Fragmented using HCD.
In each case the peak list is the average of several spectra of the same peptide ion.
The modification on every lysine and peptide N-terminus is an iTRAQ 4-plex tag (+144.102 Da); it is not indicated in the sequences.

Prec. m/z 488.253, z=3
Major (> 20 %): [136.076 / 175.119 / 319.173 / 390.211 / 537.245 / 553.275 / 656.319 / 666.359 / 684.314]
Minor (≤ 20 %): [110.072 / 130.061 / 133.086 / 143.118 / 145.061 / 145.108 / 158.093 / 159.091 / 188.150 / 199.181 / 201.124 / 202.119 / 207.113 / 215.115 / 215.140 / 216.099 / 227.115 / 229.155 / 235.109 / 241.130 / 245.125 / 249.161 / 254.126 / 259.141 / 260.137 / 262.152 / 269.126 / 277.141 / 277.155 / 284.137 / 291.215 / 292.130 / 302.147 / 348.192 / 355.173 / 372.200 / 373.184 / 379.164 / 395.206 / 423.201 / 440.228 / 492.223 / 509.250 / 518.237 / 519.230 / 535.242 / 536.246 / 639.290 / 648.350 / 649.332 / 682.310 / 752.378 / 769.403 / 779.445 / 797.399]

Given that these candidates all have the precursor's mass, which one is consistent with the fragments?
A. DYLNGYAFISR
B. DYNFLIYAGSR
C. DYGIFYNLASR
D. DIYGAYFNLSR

Answer: B

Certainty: 99%
Fragment annotation: 136.076 -> immonium Y; 145.061 -> int(GS); 145.108 -> whole tag; 158.093 -> y1-NH3; 175.119 -> y1; 207.113 -> int(YA-CO); 216.099 -> int(AGS); 235.109 -> int(YA); 245.125 -> y2-NH3; 249.161 -> int(IY-CO); 260.137 -> b1; 262.152 -> y2; 277.141 -> y5²⁺; 277.155 -> int(IY); 292.130 -> int(YAG); 302.147 -> y3-NH3; 319.173 -> y3; 348.192 -> int(IYA); 372.200 -> y4-H2O; 373.184 -> y4-NH3; 379.164 -> int(YAGS); 390.211 -> y4; 395.206 -> a2; 423.201 -> b2; 509.250 -> a3; 519.230 -> b3-H2O; 536.246 -> y5-NH3; 537.245 -> b3; 553.275 -> y5; 648.350 -> y6-H2O; 649.332 -> y6-NH3; 656.319 -> a4; 666.359 -> y6; 684.314 -> b4; 769.403 -> a5; 779.445 -> y7; 797.399 -> b5